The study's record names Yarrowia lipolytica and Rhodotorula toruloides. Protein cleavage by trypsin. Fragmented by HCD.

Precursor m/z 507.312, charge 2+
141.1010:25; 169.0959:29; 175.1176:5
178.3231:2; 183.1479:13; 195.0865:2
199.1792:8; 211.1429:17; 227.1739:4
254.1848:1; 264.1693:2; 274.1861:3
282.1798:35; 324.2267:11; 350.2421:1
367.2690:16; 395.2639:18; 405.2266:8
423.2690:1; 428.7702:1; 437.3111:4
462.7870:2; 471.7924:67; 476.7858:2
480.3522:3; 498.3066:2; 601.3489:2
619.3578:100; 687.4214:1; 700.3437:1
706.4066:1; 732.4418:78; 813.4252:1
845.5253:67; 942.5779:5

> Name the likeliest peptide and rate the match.
APLILTMVR, probability 99%

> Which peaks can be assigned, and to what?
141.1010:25 a(2); 169.0959:29 b(2); 175.1176:5 y(1)
178.3231:2 ?; 183.1479:13 int(PL-CO); 195.0865:2 ?
199.1792:8 int(LI-CO); 211.1429:17 int(PL); 227.1739:4 int(LI)
254.1848:1 a(3); 264.1693:2 b(3)-H2O; 274.1861:3 y(2)
282.1798:35 b(3); 324.2267:11 int(PLI); 350.2421:1 ?
367.2690:16 a(4); 395.2639:18 b(4); 405.2266:8 y(3)
423.2690:1 y(7)²⁺; 428.7702:1 ?; 437.3111:4 int(PLIL)
462.7870:2 y(8)-H2O²⁺; 471.7924:67 y(8)²⁺; 476.7858:2 ?
480.3522:3 ?; 498.3066:2 precursor-H2O²⁺; 601.3489:2 y(5)-H2O
619.3578:100 y(5); 687.4214:1 ?; 700.3437:1 ?
706.4066:1 ?; 732.4418:78 y(6); 813.4252:1 ?
845.5253:67 y(7); 942.5779:5 y(8)

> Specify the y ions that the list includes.
y1, y2, y3, y5, y6, y7 and y8.